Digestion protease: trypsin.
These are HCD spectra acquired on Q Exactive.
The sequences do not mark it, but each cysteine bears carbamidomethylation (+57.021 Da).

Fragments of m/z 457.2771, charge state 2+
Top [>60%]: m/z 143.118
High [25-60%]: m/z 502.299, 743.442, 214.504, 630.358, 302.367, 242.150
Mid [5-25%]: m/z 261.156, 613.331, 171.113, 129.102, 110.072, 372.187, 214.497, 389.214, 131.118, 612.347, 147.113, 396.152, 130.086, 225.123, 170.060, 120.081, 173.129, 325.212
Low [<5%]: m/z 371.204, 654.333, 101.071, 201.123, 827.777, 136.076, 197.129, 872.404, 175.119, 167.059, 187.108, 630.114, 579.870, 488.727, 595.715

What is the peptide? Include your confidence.
GIIQLQNK
Reliability: confident
Other possibilities: none close

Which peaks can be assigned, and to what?
147.113 (y1), 261.156 (y2), 389.214 (y3), 502.299 (y4), 630.358 (y5), 743.442 (y6), 171.113 (b2), 129.102 (y1-H2O), 130.086 (y1-NH3), 371.204 (y3-H2O), 372.187 (y3-NH3), 613.331 (y5-NH3), 143.118 (a2), 242.150 (IQ internal), 101.071 (immonium Q)

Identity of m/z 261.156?
At m/z 261.156: y2, corresponding to the last 2 residues (NK), charge 1+.

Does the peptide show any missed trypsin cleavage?
Count: 0.

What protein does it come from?
NADH-quinone oxidoreductase subunit B (nuoB, Q5ZRT9), residues 142 to 149.

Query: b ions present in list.
b2.